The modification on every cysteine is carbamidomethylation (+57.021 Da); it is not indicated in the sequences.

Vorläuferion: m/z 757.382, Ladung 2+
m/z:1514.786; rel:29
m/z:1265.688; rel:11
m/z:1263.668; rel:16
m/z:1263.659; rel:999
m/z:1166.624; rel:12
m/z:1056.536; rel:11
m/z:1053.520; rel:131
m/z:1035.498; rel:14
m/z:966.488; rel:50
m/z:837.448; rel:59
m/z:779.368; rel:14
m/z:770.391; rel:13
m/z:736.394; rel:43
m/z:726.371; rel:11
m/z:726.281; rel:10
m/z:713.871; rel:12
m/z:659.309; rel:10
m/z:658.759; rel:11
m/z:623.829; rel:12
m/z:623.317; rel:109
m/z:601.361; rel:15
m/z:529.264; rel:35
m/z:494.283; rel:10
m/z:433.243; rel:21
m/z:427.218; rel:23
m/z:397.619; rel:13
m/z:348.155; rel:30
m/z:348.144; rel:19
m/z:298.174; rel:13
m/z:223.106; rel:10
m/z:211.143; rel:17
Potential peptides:
#1 SYPISETLEVYGR [99%]
Elemental formula: C68H104N16O23 | Calculated monoisotopic mass: 1512.7460 Da | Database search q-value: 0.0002 | Species: Caulobacter vibrioides | Observed mass: 1512.749 Da | Residues the ladder does not order: E9-R13
Matched peaks: 211.143 -> int. PI, 223.106 -> a2, 298.174 -> int. PIS, 348.155 -> b3, 427.218 -> int. PISE, 623.317 -> y5, 659.309 -> b6-H2O, 713.871 -> y12²⁺, 736.394 -> y6, 837.448 -> y7, 966.488 -> y8, 1035.498 -> y9-H2O, 1053.520 -> y9, 1263.659 -> y11

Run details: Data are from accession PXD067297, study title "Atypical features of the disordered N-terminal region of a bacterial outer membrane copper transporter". This one is from Caulobacter vibrioides NA1000. Sample conditions: strain: NA1000; medium: PYE. Protein digestion was performed with trypsin. MS/MS acquired on timsTOF Pro.